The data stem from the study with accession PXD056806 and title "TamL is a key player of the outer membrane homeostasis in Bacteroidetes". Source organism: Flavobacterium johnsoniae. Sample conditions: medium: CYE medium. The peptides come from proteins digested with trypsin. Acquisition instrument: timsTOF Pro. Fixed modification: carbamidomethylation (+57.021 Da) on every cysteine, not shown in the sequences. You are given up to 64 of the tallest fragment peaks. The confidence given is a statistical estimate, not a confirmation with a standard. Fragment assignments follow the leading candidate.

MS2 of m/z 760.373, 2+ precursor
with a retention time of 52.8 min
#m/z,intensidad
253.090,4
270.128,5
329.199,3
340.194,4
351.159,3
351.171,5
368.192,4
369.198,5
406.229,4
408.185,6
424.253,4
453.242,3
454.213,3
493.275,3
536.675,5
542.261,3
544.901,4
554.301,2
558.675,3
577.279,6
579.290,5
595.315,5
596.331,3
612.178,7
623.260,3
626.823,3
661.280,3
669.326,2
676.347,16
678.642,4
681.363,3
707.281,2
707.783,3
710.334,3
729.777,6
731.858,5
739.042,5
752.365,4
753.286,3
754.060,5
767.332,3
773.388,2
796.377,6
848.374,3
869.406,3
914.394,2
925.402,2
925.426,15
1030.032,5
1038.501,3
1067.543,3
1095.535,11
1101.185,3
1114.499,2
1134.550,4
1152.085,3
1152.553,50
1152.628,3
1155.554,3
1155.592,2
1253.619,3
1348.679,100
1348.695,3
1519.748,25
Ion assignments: y4 at 406.23, y6 at 681.36, y7 at 796.38, y8 at 925.43, y9 at 1038.50, y10 at 1095.54, y11 at 1152.55, y13 at 1348.68, y14²⁺ at 731.86, b4 at 368.19, b7 at 595.32, b11 at 1114.50, y8-H2O²⁺ at 454.21, y11-H2O at 1134.55, b4-NH3 at 351.17, b5-NH3 at 408.19, internal PVGGL at 424.25
Candidate sequences: {"GNPVGGLEDQFGTTK": "99%"}
Share of listed intensity explained: 54% | Cleavages seen: 9 of 14 | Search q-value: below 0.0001 | Protein: RagB/SusD domain protein (Fjoh_2044, A5FI96) | Organism: Flavobacterium johnsoniae | Residues the ladder does not order: P3-V4, Q10-F11, G12-K15